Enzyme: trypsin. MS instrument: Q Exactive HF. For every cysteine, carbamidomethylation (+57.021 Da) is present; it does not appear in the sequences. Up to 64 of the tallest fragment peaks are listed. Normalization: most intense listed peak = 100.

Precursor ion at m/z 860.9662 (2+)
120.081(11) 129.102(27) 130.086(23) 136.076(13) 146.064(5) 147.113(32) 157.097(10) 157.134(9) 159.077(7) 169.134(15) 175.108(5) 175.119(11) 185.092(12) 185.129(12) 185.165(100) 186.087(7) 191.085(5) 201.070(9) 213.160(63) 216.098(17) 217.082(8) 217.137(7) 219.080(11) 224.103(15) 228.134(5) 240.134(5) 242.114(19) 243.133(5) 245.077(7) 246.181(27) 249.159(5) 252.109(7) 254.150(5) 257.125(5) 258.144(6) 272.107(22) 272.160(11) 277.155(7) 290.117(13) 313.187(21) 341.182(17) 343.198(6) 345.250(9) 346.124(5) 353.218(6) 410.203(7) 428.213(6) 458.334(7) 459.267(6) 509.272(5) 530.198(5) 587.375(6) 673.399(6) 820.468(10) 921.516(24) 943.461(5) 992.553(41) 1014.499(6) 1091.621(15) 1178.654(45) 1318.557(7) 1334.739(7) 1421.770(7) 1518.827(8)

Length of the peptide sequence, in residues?
Its length is 17 residues.

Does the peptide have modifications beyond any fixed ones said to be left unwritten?
None.

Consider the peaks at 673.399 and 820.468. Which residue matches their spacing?
The peaks are 147.069 apart, matching phenylalanine (F) with residue mass 147.068.

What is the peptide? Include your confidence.
1. TTPSGVSVATFTLAVNR (99%)

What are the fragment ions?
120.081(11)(imm F) 129.102(27)(unassigned) 130.086(23)(unassigned) 136.076(13)(unassigned) 146.064(5)(unassigned) 147.113(32)(unassigned) 157.097(10)(unassigned) 157.134(9)(unassigned) 159.077(7)(unassigned) 169.134(15)(unassigned) 175.108(5)(a2) 175.119(11)(y1) 185.092(12)(b2-H2O) 185.129(12)(unassigned) 185.165(100)(unassigned) 186.087(7)(unassigned) 191.085(5)(unassigned) 201.070(9)(unassigned) 213.160(63)(unassigned) 216.098(17)(unassigned) 217.082(8)(unassigned) 217.137(7)(unassigned) 219.080(11)(unassigned) 224.103(15)(internal PSG-H2O) 228.134(5)(unassigned) 240.134(5)(internal SVA-H2O) 242.114(19)(internal PSG) 243.133(5)(unassigned) 245.077(7)(unassigned) 246.181(27)(unassigned) 249.159(5)(unassigned) 252.109(7)(unassigned) 254.150(5)(unassigned) 257.125(5)(unassigned) 258.144(6)(internal SVA) 272.107(22)(unassigned) 272.160(11)(a3) 277.155(7)(unassigned) 290.117(13)(unassigned) 313.187(21)(unassigned) 341.182(17)(internal PSGV) 343.198(6)(internal GVSV) 345.250(9)(unassigned) 346.124(5)(unassigned) 353.218(6)(unassigned) 410.203(7)(unassigned) 428.213(6)(internal PSGVS) 458.334(7)(unassigned) 459.267(6)(y4) 509.272(5)(unassigned) 530.198(5)(unassigned) 587.375(6)(unassigned) 673.399(6)(y6) 820.468(10)(y7) 921.516(24)(y8) 943.461(5)(unassigned) 992.553(41)(y9) 1014.499(6)(unassigned) 1091.621(15)(y10) 1178.654(45)(y11) 1318.557(7)(unassigned) 1334.739(7)(y13) 1421.770(7)(y14) 1518.827(8)(y15)

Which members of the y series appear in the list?
y1, y4, y6, y7, y8, y9, y10, y11, y13, y14 and y15.